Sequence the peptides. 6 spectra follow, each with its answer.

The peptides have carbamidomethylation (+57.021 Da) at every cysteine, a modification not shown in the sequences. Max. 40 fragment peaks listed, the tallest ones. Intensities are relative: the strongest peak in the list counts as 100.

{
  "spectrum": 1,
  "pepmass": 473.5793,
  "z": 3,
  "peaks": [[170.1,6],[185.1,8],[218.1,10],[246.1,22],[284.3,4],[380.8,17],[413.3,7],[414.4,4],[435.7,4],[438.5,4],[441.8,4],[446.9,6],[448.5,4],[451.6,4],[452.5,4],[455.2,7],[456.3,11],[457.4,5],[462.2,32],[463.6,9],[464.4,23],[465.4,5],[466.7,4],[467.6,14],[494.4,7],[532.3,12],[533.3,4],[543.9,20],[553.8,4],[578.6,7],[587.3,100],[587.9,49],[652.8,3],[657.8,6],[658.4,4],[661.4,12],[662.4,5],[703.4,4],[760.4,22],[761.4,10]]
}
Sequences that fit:
- NMSVKPANLM[Oxidation]AAR (0.99)
Mods: oxidation on M10
Explained intensity: 39%
Bond coverage: 3 of 12
Explained peaks: 587.3 is b11++ or y11++, 464.4 is y4+, 246.1 is b2+ or y2+, 543.9 is y10++, 218.1 is a2+, 494.4 is y9++, 465.4 is y4+ isotope

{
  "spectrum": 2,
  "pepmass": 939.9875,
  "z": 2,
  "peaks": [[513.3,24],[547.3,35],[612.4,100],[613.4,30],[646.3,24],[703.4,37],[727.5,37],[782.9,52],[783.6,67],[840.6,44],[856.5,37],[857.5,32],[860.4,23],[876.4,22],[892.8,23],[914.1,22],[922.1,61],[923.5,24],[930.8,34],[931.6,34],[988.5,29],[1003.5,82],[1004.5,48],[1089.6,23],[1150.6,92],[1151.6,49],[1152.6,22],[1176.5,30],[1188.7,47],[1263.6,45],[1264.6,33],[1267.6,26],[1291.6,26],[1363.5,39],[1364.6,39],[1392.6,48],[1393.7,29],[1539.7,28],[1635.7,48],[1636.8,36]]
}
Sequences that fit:
- AQDTAELFFEDVRLPK (0.99)
Mods: none
Explained intensity: 58%
Bond coverage: 11 of 15
Explained peaks: 612.4 is y5+, 1150.6 is y9+, 1003.5 is y8+, 782.9 is y13++, 1151.6 is y9+ isotope, 1392.6 is y11+, 1004.5 is y8+ isotope, 1635.7 is b14+, 1263.6 is y10+, 840.6 is y14++, 727.5 is y6+, 856.5 is y7+, 1636.8 is b14+ isotope, 930.8 is prec-H2O++, 1264.6 is y10+ isotope, 613.4 is y5+ isotope, 1393.7 is y11+ isotope, 1267.6 is b11+, 513.3 is y4+, 876.4 is b8+

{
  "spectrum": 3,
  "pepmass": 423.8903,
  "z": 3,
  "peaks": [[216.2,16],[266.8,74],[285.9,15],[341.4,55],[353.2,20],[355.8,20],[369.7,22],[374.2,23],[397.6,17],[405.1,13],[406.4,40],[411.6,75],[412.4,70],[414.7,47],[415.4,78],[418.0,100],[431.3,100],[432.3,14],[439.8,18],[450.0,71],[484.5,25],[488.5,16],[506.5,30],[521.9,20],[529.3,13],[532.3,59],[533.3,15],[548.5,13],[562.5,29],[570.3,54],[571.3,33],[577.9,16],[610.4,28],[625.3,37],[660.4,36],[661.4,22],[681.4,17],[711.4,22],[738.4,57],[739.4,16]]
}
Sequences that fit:
- KFFSDITGAQR (0.99)
Mods: none
Explained intensity: 43%
Bond coverage: 6 of 10
Explained peaks: 418.0 is prec-H2O+++, 431.3 is y4+, 266.8 is y5++, 532.3 is y5+, 738.4 is b6+, 625.3 is b5+, 562.5 is y10-H2O++, 484.5 is b9++, 374.2 is y3+, 369.7 is b6++, 439.8 is b8-H2O++, 739.4 is b6+ isotope, 216.2 is y4++, 533.3 is y5+ isotope, 432.3 is y4+ isotope, 548.5 is b10++

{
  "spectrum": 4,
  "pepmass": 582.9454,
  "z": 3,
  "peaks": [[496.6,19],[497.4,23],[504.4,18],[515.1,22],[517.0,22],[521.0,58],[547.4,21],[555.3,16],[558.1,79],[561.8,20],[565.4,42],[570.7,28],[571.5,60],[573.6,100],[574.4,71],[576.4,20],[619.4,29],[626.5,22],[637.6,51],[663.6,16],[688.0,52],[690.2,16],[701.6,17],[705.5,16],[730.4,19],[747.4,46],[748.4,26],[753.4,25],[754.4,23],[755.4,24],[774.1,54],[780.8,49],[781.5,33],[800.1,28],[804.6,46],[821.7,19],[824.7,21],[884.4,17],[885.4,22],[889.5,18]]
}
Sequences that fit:
- ADWTQINGQFNTSHK (0.90)
Mods: none
Explained intensity: 25%
Bond coverage: 5 of 14
Explained peaks: 573.6 is y10++, 521.0 is y13+++, 688.0 is y12++, 637.6 is y11++, 780.8 is y13++, 517.0 is y9++

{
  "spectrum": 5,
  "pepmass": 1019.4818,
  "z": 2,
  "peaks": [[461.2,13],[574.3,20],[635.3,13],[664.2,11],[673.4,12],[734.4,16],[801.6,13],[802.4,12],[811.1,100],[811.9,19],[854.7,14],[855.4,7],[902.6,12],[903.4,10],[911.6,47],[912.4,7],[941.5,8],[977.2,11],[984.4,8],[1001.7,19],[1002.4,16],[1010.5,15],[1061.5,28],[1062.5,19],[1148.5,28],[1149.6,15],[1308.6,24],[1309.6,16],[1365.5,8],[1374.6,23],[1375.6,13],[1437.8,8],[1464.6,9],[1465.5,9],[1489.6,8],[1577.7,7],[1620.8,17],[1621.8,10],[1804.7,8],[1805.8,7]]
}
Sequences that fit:
- SEGGSPSQCSPYQVLNISK (0.99)
Mods: only the fixed ones
Explained intensity: 70%
Bond coverage: 11 of 18
Explained peaks: 811.1 is y14++, 911.6 is y17++, 1061.5 is y9+, 1148.5 is y10+, 1308.6 is y11+, 574.3 is y5+, 1062.5 is y9+ isotope, 1620.8 is y14+, 1309.6 is y11+ isotope, 1010.5 is prec-H2O++, 1149.6 is y10+ isotope, 854.7 is y15++, 801.6 is y7+, 461.2 is y4+, 673.4 is y6+, 902.6 is y17-H2O++, 977.2 is b10+, 1621.8 is y14+ isotope, 1464.6 is b14+, 1465.5 is b14+ isotope, 1804.7 is b17+, 1365.5 is b13+, 1577.7 is b15+, 1805.8 is b17+ isotope

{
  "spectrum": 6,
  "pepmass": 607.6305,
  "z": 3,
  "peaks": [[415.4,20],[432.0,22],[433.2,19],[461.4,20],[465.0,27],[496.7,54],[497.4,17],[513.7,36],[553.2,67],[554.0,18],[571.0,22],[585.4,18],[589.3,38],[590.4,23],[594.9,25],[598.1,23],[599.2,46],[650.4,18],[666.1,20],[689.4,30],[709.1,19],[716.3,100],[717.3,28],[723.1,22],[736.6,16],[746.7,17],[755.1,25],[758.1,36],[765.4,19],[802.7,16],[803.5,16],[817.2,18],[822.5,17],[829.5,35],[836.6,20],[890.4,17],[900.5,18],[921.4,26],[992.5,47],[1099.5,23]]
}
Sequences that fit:
- VFLM[Oxidation]GEEVALYDGAYK (0.90)
Mods: oxidation on M4
Explained intensity: 39%
Bond coverage: 5 of 15
Explained peaks: 716.3 is y6+, 553.2 is y5+, 496.7 is b9++, 992.5 is b9+, 829.5 is y7+, 717.3 is y6+ isotope, 921.4 is b8+, 461.4 is b8++, 415.4 is y7++, 900.5 is y8+, 822.5 is b7+

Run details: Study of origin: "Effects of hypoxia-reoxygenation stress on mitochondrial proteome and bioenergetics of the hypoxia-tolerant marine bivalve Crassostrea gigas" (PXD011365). Organism of origin: Magallana gigas. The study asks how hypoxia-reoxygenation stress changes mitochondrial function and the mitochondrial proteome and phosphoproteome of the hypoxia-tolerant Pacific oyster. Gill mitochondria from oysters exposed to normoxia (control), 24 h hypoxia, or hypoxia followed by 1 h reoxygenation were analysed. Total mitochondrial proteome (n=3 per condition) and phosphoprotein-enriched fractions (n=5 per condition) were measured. Protease for the digest: trypsin. Fragment m/z values are accurate only to about 0.5.